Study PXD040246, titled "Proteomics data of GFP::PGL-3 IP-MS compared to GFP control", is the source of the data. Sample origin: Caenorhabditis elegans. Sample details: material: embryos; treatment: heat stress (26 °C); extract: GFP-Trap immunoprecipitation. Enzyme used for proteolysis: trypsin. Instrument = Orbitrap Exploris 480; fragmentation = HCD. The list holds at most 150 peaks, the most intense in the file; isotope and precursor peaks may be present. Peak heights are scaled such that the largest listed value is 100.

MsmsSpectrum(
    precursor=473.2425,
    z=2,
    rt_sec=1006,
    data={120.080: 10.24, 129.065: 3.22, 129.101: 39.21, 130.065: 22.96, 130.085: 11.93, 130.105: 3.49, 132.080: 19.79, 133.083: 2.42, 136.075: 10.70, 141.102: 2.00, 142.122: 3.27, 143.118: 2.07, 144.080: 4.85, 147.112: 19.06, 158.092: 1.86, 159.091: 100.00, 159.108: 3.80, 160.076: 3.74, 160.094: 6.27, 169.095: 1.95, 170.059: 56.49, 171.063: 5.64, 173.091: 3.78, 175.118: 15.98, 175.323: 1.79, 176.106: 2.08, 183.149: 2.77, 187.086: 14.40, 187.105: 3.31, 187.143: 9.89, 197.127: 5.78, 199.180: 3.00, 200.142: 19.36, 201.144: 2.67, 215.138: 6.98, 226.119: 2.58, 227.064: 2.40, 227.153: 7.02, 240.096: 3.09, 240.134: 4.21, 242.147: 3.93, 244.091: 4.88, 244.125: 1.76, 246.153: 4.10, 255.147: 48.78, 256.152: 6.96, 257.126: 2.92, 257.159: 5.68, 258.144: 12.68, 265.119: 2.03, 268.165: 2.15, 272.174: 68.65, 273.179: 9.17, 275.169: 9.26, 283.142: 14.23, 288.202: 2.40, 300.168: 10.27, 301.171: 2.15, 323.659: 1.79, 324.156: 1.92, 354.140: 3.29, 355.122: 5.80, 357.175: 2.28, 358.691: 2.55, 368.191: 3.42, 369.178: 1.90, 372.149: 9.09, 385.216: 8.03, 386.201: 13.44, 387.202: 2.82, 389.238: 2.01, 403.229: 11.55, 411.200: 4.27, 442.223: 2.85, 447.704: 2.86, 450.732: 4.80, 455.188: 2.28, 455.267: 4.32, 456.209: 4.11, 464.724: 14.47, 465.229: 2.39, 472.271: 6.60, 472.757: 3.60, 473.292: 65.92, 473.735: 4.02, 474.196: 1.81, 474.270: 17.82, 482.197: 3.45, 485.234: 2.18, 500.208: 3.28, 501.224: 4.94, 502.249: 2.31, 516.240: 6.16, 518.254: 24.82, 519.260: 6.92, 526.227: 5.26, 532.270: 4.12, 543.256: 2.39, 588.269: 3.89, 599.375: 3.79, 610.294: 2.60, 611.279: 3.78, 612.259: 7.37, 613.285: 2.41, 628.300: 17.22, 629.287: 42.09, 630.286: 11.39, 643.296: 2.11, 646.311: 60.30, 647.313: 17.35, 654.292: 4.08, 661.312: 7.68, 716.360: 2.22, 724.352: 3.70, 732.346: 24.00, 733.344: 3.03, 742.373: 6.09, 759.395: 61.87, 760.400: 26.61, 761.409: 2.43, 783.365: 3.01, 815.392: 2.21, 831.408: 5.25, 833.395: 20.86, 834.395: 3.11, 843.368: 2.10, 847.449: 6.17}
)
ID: WLQDQQK
Confidence in the match: high, 99%
Alternatives: none in contention
PTMs: none
Elemental formula: C42H64N12O13
Theoretical neutral mass: 944.4716 Da
Precursor error: -1.2 ppm
Share of listed intensity explained: 52%
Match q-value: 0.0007
Source protein: Host cell factor homolog hcf-1 (hcf-1, G5EC23)
Species: Caenorhabditis elegans
Measured neutral mass: 944.470 Da
Fragment matches: 129.101: y1-18, 130.085: y1-17, 130.105: y1-18 13C, 147.112: y1, 159.091: imm(W), 160.094: imm(W) 13C, 242.147: internal LQ, 244.091: internal QD, 257.159: y2-18, 258.144: y2-17, 272.174: a2, 273.179: a2 13C, 275.169: y2, 300.168: b2, 301.171: b2 13C, 323.659: y5(2+), 357.175: internal LQD, 372.149: internal QDQ, 385.216: y3-18, 386.201: y3-17, 387.202: y3-17 13C, 403.229: y3, 411.200: b3-17, 464.724: parent-17(2+), 465.229: parent-17(2+) 13C, 485.234: internal LQDQ, 500.208: internal QDQQ, 501.224: y4-17, 518.254: y4, 519.260: y4 13C, 526.227: b4-17, 543.256: b4, 628.300: y5-18, 629.287: y5-17, 630.286: y5-17 13C, 646.311: y5, 647.313: y5 13C, 654.292: b5-17, 742.373: y6-17, 759.395: y6, 760.400: y6 13C, 761.409: y6 13C2